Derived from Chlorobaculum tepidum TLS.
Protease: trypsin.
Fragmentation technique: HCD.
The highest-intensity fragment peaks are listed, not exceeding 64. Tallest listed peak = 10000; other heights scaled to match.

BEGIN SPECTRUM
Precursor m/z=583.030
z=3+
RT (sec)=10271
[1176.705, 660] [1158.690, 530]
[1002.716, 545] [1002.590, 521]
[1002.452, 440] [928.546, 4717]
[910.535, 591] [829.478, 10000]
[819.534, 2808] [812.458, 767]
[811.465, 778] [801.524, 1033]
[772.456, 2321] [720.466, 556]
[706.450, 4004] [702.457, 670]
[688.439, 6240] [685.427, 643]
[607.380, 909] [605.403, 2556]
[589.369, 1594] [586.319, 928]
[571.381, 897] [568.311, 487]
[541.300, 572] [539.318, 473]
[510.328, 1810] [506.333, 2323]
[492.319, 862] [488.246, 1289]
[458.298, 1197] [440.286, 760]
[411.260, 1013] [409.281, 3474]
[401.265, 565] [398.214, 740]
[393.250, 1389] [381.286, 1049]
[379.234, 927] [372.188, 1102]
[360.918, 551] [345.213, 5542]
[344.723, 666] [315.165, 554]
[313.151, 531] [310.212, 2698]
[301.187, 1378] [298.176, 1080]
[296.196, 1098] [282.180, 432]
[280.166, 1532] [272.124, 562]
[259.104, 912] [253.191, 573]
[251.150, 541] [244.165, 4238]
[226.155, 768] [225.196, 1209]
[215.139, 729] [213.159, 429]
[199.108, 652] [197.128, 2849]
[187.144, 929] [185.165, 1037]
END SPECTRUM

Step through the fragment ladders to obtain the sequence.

The precursor m/z of 583.030 at charge 3+ translates to a neutral mass of 1746.068 Da.

y ions: C-terminus first, starting mass water plus a proton (19.018):
y2 244.165: +225.147 = a gap that fits K + P (order open)
y3 345.213: +101.048 = T
y4 458.298: +113.085 = L/I
y5 571.381: +113.083 = L/I
y6 685.427: +114.046 = N
y7 772.456: +87.029 = S
y8 829.478: +57.022 = G
y9 928.546: +99.068 = V
What remains between the final y ion and the whole peptide (MH+)? 818.53 = residues left unassigned

Series: b; read from: N-terminus; start: a proton (1.007):
b2 197.128: +196.121 = a gap that fits P + V (order open)
b3 296.196: +99.068 = V
b4 409.281: +113.085 = L/I
b5 506.333: +97.052 = P
b6 605.403: +99.070 = V
b7 706.450: +101.047 = T
b8 819.534: +113.084 = L/I
b? 1176.705: +357.171 = residues left unassigned

Partial sequence: [196.121]VLPVTLVGSNLLT[225.147]. Any L could be I.

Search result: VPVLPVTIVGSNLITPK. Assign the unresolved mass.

VP accounts for the 196.121 gap (calc. 196.121).
PK accounts for the 225.147 gap (calc. 225.148).
Total: 1746.066 Da calculated, 1746.068 Da from the precursor.

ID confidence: confident, 99%
Annotation: 829.478 -> y8+ | 688.439 -> b7-H2O+ | 345.213 -> y3+ | 928.546 -> y9+ | 244.165 -> y2+ | 706.450 -> b7+ | 409.281 -> b4+ | 197.128 -> b2+ | 819.534 -> b8+ | 310.212 -> internal PVL | 605.403 -> b6+ | 506.333 -> b5+ | 772.456 -> y7+ | 510.328 -> internal PVTIV | 280.166 -> internal PVT-H2O | 458.298 -> y4+ | 372.188 -> internal GSNL | 296.196 -> b3+ | 298.176 -> internal PVT | 381.286 -> a4+ | 185.165 -> internal VL-CO | 801.524 -> b8-H2O+ | 411.260 -> internal LPVT | 187.144 -> internal TI-CO | 259.104 -> internal GSN | 607.380 -> internal PVLPVT | 571.381 -> y5+ | 811.465 -> y8-H2O+ | 226.155 -> y2-H2O+ | 812.458 -> y8-NH3+ | 440.286 -> y4-H2O+ | 215.139 -> internal TI | 1176.705 -> b12+ | 199.108 -> internal TP | 685.427 -> y6+ | 910.535 -> y9-H2O+ | 315.165 -> internal SNL | 1158.690 -> b12-H2O+ | 213.159 -> internal VL